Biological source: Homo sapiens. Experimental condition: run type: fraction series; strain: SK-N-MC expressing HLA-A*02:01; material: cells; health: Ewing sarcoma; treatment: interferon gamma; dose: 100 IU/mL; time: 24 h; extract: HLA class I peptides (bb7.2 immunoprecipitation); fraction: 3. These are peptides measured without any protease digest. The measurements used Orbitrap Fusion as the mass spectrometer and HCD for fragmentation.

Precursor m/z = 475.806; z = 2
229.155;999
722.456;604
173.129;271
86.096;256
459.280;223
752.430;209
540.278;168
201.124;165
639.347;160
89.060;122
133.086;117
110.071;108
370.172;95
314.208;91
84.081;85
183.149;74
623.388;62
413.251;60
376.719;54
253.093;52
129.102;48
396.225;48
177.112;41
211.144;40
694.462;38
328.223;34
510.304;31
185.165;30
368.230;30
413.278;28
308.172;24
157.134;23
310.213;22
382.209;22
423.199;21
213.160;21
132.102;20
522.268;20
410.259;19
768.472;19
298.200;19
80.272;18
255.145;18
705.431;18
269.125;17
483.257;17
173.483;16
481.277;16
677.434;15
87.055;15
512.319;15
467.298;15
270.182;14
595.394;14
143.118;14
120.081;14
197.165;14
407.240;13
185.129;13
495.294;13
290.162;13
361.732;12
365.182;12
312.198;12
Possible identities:
#1 KLGNPIVPL: 0.99
Mods: none
Elemental formula: C45H79N11O11
Calculated monoisotopic mass: 949.5961 Da
Cleavages seen: 5 of 8
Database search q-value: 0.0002
Protein match: DNA-dependent protein kinase catalytic subunit (PRKDC, P78527)
Precursor neutral mass: 949.597 Da
Order not shown by the fragments: K1-N4
Assigned peaks:
229.155  y2
722.456  b7
86.096  immonium L/I
84.081  immonium K-NH3
623.388  b6
413.251  b4
396.225  b4-NH3
211.144  y2-H2O
694.462  a7
328.223  y3
510.304  b5
185.165  int. IV-CO
310.213  y3-H2O
382.209  int. LGNP
213.160  int. IV
132.102  y1
410.259  b8++
705.431  b7-NH3
269.125  int. GNP
87.055  immonium N
595.394  a6
361.732  b7++
312.198  b6++
Further peaks fit a co-eluting peptide: SLLVGIHDV (2+, m/z 476.78): b2 201.124, b3 314.208, y3 370.172, b4 413.278, y4 483.257, y5 540.278, y6 639.347, y7 752.430